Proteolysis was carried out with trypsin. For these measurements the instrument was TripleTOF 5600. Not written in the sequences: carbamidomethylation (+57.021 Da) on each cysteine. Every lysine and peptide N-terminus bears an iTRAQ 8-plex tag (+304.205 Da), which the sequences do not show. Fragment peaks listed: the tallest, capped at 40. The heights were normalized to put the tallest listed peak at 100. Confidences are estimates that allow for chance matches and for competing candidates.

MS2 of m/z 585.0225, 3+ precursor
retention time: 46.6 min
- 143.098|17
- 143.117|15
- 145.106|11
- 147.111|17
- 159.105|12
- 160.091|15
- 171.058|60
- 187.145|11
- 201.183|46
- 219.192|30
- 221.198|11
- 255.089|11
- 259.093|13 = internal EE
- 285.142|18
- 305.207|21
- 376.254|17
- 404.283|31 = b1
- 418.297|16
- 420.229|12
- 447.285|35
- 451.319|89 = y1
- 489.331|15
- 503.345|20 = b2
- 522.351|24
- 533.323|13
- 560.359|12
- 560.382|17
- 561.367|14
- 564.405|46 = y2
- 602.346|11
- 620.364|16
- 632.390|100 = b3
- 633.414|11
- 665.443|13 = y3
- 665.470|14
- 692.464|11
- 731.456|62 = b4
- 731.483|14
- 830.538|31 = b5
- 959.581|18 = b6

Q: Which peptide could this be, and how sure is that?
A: VVEVVEETIK
Confidence in the match: 99%